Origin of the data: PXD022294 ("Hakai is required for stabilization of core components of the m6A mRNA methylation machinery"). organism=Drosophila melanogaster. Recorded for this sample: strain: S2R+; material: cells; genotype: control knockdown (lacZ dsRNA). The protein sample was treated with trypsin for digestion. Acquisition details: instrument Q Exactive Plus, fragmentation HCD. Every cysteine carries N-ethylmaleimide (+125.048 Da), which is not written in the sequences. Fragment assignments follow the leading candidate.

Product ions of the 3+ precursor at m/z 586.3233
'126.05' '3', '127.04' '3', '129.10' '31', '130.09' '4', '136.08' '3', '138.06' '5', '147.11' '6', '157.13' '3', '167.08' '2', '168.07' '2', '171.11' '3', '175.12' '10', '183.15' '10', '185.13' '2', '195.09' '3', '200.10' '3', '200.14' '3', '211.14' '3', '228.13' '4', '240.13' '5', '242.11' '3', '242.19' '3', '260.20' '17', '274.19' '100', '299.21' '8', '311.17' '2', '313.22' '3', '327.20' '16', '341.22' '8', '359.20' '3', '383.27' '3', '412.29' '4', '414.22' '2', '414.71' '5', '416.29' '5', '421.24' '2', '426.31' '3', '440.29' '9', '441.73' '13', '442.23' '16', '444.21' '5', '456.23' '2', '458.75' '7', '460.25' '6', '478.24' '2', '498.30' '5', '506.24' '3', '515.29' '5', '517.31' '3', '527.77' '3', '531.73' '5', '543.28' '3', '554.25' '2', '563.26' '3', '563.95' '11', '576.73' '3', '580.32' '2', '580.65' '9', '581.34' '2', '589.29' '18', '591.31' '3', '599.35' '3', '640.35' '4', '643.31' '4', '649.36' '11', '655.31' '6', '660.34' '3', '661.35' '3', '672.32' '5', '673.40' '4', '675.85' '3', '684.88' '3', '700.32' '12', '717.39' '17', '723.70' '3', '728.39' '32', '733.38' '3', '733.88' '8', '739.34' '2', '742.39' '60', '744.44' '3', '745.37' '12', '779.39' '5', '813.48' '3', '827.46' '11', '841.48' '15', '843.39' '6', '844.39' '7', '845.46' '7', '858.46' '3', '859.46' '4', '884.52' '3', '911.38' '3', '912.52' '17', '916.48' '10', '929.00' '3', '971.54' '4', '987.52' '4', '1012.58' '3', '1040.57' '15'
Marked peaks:
175.12 y(1)+
274.19 y(2)+
460.25 y(4)+
589.29 y(5)+
717.39 y(6)+
359.20 y(6)++
916.48 y(8)+
458.75 y(8)++
515.29 y(9)++
498.30 b(4)+
599.35 b(5)+
728.39 b(6)+
841.48 b(7)+
421.24 b(7)++
912.52 b(8)+
1040.57 b(9)+
649.36 b(11)++
684.88 b(12)++
742.39 b(13)++
414.22 y(7)-H2O++
414.71 y(7)-NH3++
581.34 b(5)-H2O+
640.35 b(11)-H2O++
733.38 b(13)-H2O++
733.88 b(13)-NH3++
813.48 a(7)+
884.52 a(8)+
1012.58 a(9)+
580.32 p-H2O+++
580.65 p-NH3+++
157.13 internal IA-CO
185.13 internal IA
200.10 internal AQ
444.21 internal KEAD
Call: RVLETEIAQKEADVR (near certain)
Modified residues: none
Cleavages seen: 11 of 14
Organism: Drosophila melanogaster
Neutral mass: 1755.948 Da
Order not shown by the fragments: R1-E4